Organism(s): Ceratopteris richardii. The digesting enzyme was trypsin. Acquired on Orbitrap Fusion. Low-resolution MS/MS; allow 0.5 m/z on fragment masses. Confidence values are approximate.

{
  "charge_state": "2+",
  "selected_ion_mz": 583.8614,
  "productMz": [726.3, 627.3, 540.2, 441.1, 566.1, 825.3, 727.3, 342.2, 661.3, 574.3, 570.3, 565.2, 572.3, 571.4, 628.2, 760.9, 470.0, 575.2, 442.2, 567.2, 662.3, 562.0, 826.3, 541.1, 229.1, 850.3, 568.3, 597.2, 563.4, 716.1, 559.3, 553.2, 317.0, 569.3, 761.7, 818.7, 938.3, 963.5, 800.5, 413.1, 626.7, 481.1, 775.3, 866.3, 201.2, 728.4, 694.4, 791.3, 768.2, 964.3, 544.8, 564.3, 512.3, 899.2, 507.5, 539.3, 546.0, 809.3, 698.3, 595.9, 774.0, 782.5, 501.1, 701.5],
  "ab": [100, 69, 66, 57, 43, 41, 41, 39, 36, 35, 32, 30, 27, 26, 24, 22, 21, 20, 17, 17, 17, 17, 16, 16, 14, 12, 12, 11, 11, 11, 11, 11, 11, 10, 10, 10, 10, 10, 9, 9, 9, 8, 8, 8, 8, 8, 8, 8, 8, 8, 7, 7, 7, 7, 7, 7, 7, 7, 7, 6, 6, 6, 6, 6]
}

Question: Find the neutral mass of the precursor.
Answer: With 1.00728 as the proton mass, (m/z − 1.00728) × 2 = 1165.708 Da.

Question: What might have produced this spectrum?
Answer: DLLVVGPGVLGK
Estimated confidence: confident
Alternative assignments: none found

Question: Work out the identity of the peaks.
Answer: 317.0: y_3, 570.3: y_6, 627.3: y_7, 726.3: y_8, 825.3: y_9, 938.3: y_10, 229.1: b_2, 342.2: b_3, 441.1: b_4, 540.2: b_5, 597.2: b_6, 694.4: b_7, 850.3: b_9, 963.5: b_10, 553.2: y_6-NH3, 201.2: a_2, 512.3: a_5, 413.1: a_4 or y_9(2+), 442.2: b_4 13C, 541.1: b_5 13C, 628.2: y_7 13C, 727.3: y_8 13C, 826.3: y_9 13C